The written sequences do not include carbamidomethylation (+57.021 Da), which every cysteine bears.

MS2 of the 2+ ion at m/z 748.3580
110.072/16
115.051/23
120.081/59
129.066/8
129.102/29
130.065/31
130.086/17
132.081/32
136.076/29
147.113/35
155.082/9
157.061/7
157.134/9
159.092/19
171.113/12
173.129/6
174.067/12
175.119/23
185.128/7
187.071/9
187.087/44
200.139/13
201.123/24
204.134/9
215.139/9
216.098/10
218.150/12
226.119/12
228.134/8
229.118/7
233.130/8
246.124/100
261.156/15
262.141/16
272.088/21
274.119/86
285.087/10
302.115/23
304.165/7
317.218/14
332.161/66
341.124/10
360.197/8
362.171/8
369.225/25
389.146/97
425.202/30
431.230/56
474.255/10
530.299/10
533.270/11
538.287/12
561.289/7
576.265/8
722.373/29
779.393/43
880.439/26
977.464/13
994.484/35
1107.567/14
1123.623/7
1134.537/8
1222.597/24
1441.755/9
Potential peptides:
1) SWDINTGPSLYDK [toss-up]
2) SWDLNTGPSLYDK [toss-up]
These differ only by I and L, which have the same mass.
What each peak is for the leading candidate:
246.124	a2
389.146	b3
274.119	b2
779.393	y7
994.484	y9
147.113	y1
425.202	y3
136.076	Imm-Y
129.102	y1-H2O
722.373	y6
880.439	y8
1222.597	y11
201.123	int(SL)
302.115	int(WD)
159.092	Imm-W
130.086	y1-NH3
262.141	y2
1107.567	y10
200.139	int(IN-CO)
977.464	y9-NH3
538.287	y4
216.098	int(NT)
155.082	int(GP)
576.265	int(PSLYD)
228.134	int(IN)
229.118	int(DI)
173.129	int(SL-CO)

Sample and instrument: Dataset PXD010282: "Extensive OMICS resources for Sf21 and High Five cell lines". Species listed for the study: Spodoptera frugiperda and Trichoplusia ni. Recorded for this sample: strain: Sf21; material: cells; extract: tryptic peptides, high pH reversed-phase prefractionated; method: MaxQuant Andromeda peak list, HCD FTMS. Protein digestion was performed with trypsin. These are deconvoluted peaks, so an ion of higher charge, the precursor included, can appear at its 1+ m/z.